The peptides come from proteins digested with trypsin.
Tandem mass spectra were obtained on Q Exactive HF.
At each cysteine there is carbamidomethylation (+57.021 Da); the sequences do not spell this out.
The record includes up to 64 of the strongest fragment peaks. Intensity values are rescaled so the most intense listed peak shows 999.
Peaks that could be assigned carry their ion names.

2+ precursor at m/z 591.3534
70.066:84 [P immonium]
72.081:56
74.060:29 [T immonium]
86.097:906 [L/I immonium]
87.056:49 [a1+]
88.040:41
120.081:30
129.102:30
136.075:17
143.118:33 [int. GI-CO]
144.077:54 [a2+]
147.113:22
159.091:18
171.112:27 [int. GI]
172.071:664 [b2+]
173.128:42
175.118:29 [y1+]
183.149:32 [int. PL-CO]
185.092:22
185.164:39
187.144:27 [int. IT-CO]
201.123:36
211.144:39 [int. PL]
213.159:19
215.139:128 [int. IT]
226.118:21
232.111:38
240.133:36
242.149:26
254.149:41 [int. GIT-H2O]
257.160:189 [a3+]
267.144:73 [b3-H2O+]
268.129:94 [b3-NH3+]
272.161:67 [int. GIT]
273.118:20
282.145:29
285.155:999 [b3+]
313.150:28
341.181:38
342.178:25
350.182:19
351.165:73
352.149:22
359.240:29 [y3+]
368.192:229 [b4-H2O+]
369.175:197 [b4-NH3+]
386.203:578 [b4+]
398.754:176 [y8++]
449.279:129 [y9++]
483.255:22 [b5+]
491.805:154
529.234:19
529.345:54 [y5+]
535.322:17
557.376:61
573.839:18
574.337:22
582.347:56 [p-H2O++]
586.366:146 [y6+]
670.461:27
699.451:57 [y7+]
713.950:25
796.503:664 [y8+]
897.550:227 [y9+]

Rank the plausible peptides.
NGITPLGGLIAR
Estimated probability: 0.99

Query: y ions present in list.
y1, y3, y5, y6, y7, y8 and y9.

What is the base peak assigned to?
It is b3+ at m/z 285.155: the first 3 residues (NGI), charge 1+.

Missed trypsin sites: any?
No.

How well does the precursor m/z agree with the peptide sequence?
Taking 591.3537 as the calculated m/z, the error equals -0.5 ppm.